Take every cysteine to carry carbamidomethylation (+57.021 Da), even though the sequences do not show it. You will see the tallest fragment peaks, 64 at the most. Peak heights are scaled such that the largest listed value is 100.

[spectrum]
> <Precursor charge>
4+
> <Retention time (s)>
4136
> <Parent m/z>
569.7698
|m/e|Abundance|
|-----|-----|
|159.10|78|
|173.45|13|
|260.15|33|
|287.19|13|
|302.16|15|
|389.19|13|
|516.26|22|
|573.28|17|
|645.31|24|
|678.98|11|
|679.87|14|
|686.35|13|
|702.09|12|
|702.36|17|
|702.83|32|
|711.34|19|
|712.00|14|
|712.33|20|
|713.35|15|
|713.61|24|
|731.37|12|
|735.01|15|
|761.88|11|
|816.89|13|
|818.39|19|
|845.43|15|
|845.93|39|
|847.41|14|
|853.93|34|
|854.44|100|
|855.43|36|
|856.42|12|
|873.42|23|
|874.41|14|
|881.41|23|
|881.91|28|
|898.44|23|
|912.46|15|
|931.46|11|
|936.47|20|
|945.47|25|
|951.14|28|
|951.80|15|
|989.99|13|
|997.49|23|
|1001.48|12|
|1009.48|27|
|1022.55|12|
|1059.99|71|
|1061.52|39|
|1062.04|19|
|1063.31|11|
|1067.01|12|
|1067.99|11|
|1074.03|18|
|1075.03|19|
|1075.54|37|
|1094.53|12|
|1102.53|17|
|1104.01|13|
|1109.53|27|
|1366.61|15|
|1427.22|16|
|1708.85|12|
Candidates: {"GALPCELDQMHPGPDRPETR": "99%"}
Modifications: only the fixed ones
Molecular formula: C94H150N30O32S2
Monoisotopic mass: 2275.0474 Da
Mass error: +1.2 ppm
Intensity explained: 36%
Order not shown by the fragments: L3-C5, L7-D8, H11-P12, P14-P17
Assigned peaks: 159.10 is z(1), 260.15 is z(2), 389.19 is z(3), 573.28 is z(10) 2+, 702.83 is z(12) 2+, 816.89 is z(14) 2+, 881.41 is z(15) 2+, 711.34 is z(18) 3+, 735.01 is z(19) 3+, 516.26 is c(5), 645.31 is c(6), 873.42 is c(8), 1001.48 is c(9), 1366.61 is c(12), 712.33 is c(13) 2+, 1009.48 is c(18) 2+, 1059.99 is c(19) 2+, 912.46 is z(8)+H, 881.91 is z(15) 2+ isotope

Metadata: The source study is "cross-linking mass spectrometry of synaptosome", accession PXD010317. The biological source of the sample is Mus musculus. Conditions of this sample: run type: fraction series; strain: C57BL/6; material: cerebellum; extract: synaptosome fraction; treatment: DSSO cross-linking; fraction: SCX fraction 17. Digestion was done with trypsin. Acquired on LTQ Orbitrap Elite with ETD.